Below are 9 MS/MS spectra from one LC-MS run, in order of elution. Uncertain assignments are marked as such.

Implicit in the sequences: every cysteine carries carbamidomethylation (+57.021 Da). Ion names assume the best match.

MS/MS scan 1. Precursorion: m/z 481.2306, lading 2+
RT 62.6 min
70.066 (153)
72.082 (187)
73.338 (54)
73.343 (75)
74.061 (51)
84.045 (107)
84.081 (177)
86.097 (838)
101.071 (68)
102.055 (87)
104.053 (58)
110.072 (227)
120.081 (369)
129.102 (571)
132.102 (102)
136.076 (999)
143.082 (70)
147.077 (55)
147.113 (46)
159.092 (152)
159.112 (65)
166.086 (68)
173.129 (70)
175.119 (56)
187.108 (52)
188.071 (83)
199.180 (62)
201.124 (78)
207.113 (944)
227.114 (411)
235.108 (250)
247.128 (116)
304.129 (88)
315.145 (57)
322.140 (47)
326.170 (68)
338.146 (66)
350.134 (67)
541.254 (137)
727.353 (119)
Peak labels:
y2 +HA	227.114
y4 +WQ	541.254
y6 +SV	727.353
b2 +AY	235.108
b3 +S	322.140
y3-NH3	338.146
b3-H2O	304.129
a2	207.113
int(SV-CO)	159.112
int(SV)	187.108
int(WQ)	315.145
V immonium	72.082
Q-NH3 immonium	84.045
Q immonium	101.071
H immonium	110.072
Y immonium	136.076
W immonium	159.092
What it could be:
* AYSVWQHA (95%)
Monoisotopic mass: 960.4454 Da; Intensity explained: 54%; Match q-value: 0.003; Order taken from the database: A1-Y2, W5-Q6, H7-A8

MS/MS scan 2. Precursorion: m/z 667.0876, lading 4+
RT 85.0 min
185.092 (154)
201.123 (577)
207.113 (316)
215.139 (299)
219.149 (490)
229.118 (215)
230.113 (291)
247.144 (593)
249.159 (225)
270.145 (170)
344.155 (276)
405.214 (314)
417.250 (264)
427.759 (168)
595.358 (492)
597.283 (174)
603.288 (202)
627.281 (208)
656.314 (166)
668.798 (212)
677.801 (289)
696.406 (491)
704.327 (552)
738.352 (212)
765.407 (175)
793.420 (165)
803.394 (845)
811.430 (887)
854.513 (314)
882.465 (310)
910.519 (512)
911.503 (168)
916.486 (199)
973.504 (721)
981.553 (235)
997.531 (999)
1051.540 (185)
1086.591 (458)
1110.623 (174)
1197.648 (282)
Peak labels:
y5	595.358
y6 +T	696.406
y7 +D	811.430
y9 +SV	997.531
y10 +L	1110.623
y11 +S	1197.648
b3 +TGA	230.113
b4 +N	344.155
b13++	627.281
b14++ +T	677.801
y7-H2O	793.420
b14-H2O++	668.798
What it could be:
* TGANPGFHEAVGDTLSLSVDTPTHLK via the M+1 peak (90%)
Monoisotopic mass: 2663.3191 Da; Intensity explained: 34%; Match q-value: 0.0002; Order taken from the database: T1-A3, P5-D13, S18-V19, P22-K26

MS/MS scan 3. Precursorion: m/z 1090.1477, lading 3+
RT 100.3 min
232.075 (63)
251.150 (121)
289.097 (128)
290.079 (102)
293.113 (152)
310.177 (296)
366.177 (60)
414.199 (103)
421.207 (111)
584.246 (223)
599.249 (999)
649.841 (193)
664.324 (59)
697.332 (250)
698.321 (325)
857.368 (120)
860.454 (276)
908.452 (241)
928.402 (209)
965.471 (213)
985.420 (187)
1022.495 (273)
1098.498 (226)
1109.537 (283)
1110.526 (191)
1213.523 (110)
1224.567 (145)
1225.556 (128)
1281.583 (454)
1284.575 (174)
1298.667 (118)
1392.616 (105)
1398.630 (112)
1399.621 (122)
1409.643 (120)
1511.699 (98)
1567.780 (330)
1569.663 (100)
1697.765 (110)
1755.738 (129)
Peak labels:
y2 +YK	310.177
y4 +CE	599.249
y5 +V	698.321
y7 +PL	908.452
y8 +G	965.471
y9 +G	1022.495
y10 +S	1109.537
y11 +D	1224.567
y12 +G	1281.583
y13 +Q	1409.643
y14 +C	1569.663
y16 +DA	1755.738
b2 +IH	251.150
b3 +D	366.177
b5 +SM	584.246
b6 +L	697.332
b7 +C	857.368
b8 +A	928.402
b9 +G	985.420
b10 +L	1098.498
b11 +D	1213.523
b12 +A	1284.575
b14 +GG	1398.630
b15 +I	1511.699
b17 +DA	1697.765
y3-H2O	421.207
y13-NH3	1392.616
int(CA)	232.075
int(CQ)	289.097
int(CE)	290.079
int(EY)	293.113
b14 M+1	1399.621
What it could be:
* IHDSMLCAGLDAGGIDACQGDSGGPLVCEYK via the M+2 peak (99%)
Monoisotopic mass: 3265.4148 Da; Intensity explained: 82%; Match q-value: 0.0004; Order taken from the database: I1-H2, S4-M5, D16-A17, P25-L26, C28-E29, Y30-K31

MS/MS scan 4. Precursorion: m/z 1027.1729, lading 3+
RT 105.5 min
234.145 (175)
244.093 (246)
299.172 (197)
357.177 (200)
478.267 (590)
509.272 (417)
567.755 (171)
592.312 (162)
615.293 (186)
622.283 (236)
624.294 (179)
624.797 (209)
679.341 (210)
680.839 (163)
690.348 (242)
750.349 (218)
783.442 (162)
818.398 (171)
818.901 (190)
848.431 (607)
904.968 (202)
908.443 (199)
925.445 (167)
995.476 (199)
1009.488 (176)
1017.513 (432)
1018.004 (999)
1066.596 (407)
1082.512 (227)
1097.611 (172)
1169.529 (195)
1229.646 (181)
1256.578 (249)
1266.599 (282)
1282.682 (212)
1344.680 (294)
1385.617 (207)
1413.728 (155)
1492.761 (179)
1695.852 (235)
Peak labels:
y10	1066.596
y11 +Y	1229.646
y12 +D	1344.680
b10++	567.755
b11++ +L	624.294
b12++ +L	680.839
b14++ +FQ	818.398
b16++ +VD	925.445
b11-H2O++	615.293
b11++ M+1	624.797
b14++ M+1	818.901
What it could be:
* QRNPDNGQHSLLFQVDYPEIAEGVVPR via the M+1 peak (80%)
* QRNPDNGQHSLLFQ(+0.98)VDYPEIAEGVVPR (5%)
The 1 Da shift has two readings: isotope or deamidation.

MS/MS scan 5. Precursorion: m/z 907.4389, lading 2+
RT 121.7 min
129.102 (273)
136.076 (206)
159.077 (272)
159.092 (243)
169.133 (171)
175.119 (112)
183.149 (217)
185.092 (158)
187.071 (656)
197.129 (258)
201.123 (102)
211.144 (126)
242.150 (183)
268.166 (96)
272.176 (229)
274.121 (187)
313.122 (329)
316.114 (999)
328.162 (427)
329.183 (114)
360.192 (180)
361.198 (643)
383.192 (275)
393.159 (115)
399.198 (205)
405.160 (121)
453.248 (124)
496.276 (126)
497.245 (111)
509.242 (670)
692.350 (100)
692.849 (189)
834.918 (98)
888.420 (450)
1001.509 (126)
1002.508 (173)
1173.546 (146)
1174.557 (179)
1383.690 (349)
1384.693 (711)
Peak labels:
y1 +R	175.119
y2 +W	361.198
y7	888.420
y8 +I	1001.509
y10 +GD	1173.546
y12 +PL	1383.690
y12++	692.350
b2 +DA	187.071
b3 +E	316.114
a2	159.077
int(PLG)	268.166
int(PLGD)	383.192
int(PLGDI)	496.276
W immonium	159.092
y12++ M+1	692.849
y8 M+1	1002.508
y10 M+1	1174.557
y12 M+1	1384.693
What it could be:
* DAEIPLGDIPESVDWR via the M+2 peak (90%)
Monoisotopic mass: 1810.8737 Da; Intensity explained: 56%; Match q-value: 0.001; Order taken from the database: D1-A2, P5-L6, G7-D8, P10-D14

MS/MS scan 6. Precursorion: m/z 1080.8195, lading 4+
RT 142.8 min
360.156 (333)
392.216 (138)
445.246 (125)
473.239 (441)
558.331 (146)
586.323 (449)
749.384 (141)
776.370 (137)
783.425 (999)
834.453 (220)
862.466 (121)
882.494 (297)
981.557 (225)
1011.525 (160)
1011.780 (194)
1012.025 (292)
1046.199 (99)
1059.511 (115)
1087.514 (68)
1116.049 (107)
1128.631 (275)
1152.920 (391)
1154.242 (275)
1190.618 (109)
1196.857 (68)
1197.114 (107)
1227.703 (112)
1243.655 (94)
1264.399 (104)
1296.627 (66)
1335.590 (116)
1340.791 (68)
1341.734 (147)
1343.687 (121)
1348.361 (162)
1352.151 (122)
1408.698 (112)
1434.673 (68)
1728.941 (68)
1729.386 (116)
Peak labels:
y6	783.425
y6++	392.216
y7 +V	882.494
y8 +V	981.557
y9 +F	1128.631
y10 +V	1227.703
y11 +L	1340.791
y30+++	1152.920
y31+++ +I	1190.618
b6	749.384
b7 +I	862.466
int(PDF)	360.156
int(LPDF)	473.239
int(PDFLI)	586.323
What it could be:
* YLPDFLIPENIHANPDVVECVKDADILVFVVPHQFVR via the M+2 peak (40%)
* YLPDFLIPEN(+0.98)IHANPDVVECVKDADILVFVVPHQFVR via the M+1 peak (10%)
* YLPDFLIPENIHAN(+0.98)PDVVECVKDADILVFVVPHQFVR via the M+1 peak (5%)
The 1 Da shift has two readings: isotope or deamidation.

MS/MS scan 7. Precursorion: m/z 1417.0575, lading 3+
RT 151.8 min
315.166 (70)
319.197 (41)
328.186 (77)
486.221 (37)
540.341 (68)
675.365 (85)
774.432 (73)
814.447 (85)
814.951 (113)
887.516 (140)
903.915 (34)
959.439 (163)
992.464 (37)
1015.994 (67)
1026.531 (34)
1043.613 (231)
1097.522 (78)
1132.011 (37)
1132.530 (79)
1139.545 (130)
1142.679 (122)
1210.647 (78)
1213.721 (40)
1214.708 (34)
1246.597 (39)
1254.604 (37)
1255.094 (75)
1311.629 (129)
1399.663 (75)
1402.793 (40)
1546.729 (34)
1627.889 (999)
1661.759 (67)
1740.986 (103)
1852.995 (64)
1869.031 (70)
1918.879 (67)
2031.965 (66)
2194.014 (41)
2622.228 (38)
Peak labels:
y3 +TAK	319.197
y6 +QEV	675.365
y7 +V	774.432
y8 +L	887.516
y10 +GV	1043.613
y11 +V	1142.679
y12 +A	1213.721
y16	1627.889
y16++	814.447
y17 +I	1740.986
y18 +Q	1869.031
b3 +IDV	328.186
b9	992.464
b10 +F	1139.545
b12 +PY	1399.663
b13 +F	1546.729
b14 +D	1661.759
b16++ +QQ	959.439
b17++ +L	1015.994
b18 +Y	2194.014
b18++	1097.522
b21++ +SVQ	1254.604
b19-H2O++	1132.011
b19-NH3++	1132.530
int(SVQ)	315.166
int(PESTA)	486.221
y16++ M+1	814.951
What it could be:
* IDVINANDHFPYFDQQLYSVQIPESTAVGVLVQEVTAK via the M+1 peak (90%)
* IDVINANDHFPYFDQQLYSVQ(+0.98)IPESTAVGVLVQEVTAK (5%)
The 1 Da shift has two readings: isotope or deamidation.
Monoisotopic mass: 4247.1427 Da; Intensity explained: 80%; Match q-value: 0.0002; Order taken from the database: I1-V3, I4-H9, P11-Y12, S19-V20, P23-T26, G29-V30, Q33-V35, T36-K38

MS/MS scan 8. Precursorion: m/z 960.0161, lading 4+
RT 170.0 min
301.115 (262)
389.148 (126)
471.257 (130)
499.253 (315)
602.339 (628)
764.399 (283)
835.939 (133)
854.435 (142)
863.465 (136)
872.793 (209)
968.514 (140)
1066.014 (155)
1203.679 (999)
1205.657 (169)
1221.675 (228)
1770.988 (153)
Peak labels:
y11	1203.679
y11++	602.339
b8	764.399
b9 +V	863.465
What it could be:
* LSHANAAVVLSAIKVLMKYMEMMTPSTGFVQNILK via the M+1 peak (60%)

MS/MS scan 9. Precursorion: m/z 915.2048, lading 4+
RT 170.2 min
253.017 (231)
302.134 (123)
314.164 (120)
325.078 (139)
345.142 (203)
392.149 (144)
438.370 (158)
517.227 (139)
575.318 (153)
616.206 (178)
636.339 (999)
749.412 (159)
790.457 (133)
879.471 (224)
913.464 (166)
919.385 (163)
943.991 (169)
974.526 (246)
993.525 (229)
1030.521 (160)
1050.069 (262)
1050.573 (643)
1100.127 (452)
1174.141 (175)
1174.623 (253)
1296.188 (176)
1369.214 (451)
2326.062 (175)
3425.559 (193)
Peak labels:
y6	636.339
y7 +L	749.412
y16++	879.471
y17++ +E	943.991
y18++ +V	993.525
y19++ +L	1050.069
b3 +TAE	302.134
b8	919.385
y9-H2O	974.526
y19++ M+1	1050.573
What it could be:
* TAECSQEIFEDFVLVESHVESLLDKLPGFSTK via the M+3 peak (90%)
Monoisotopic mass: 3653.7811 Da; Intensity explained: 46%; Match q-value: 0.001; Order taken from the database: T1-E3, C4-I8, F9-V13, S17-K25, P27-K32

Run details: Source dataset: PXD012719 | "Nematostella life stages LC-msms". Species: Nematostella vectensis. Proteolytic enzyme: trypsin. For these measurements the instrument was Q Exactive and fragmentation was done by HCD.